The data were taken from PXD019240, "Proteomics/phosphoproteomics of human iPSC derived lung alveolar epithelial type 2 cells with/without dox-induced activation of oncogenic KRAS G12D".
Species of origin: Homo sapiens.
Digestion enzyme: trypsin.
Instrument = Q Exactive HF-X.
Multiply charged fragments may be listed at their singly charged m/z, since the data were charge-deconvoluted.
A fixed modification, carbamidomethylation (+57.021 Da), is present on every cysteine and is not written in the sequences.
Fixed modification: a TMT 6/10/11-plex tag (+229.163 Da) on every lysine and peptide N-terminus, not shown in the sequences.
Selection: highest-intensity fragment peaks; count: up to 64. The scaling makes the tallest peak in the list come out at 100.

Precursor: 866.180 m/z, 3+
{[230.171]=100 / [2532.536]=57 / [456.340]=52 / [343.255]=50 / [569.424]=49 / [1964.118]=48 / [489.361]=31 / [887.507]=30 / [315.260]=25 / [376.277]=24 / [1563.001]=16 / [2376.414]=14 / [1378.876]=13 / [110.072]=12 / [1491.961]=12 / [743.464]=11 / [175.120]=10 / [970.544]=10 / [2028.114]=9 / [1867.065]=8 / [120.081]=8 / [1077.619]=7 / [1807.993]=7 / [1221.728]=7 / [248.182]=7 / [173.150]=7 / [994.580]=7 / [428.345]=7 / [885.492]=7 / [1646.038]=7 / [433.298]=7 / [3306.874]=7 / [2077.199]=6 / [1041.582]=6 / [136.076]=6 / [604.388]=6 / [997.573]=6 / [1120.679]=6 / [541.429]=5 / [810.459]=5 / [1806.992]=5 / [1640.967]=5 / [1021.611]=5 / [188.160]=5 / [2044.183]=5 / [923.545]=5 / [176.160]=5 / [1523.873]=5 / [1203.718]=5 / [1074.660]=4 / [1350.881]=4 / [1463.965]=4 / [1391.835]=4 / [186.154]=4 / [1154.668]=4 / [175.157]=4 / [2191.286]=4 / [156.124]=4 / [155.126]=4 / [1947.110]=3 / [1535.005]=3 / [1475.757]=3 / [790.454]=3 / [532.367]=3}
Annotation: 376.28 = y1 +K; 489.36 = y2 +L; 604.39 = y3 +D; 790.45 = y5 +GE; 887.51 = y6 +P; 2028.11 = y14; 343.26 = b1 +I; 456.34 = b2 +I; 569.42 = b3 +L; 1378.88 = b8; 1491.96 = b9 +L; 1563.00 = b10 +A; 970.54 = y7-CH4SO; 1041.58 = y8-CH4SO; 1154.67 = y9-CH4SO; 1640.97 = y11-CH4SO; 1867.07 = y13-CH4SO; 1964.12 = y14-CH4SO; 2077.20 = y15-CH4SO; 1646.04 = b11-CH4SO; 923.55 = b13-H2O 2+; 2044.18 = b15-CH4SO; 315.26 = a1; 428.35 = a2; 541.43 = a3; 1350.88 = a8; 1463.97 = a9; 1535.01 = a10; 810.46 = PPEKE internal; 230.17 = whole tag
Shortlist: {"IILPPEKELAM[+15.9949]PGEDLK": 0.99}
Mods: oxidation on M11
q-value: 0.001
Protein match: Elongation factor Tu, mitochondrial (TUFM, P49411)
Residues: 392-408
Taxon: Homo sapiens
Precursor neutral mass: 2595.518 Da
Residues the ladder does not order: P4-E8, G13-E14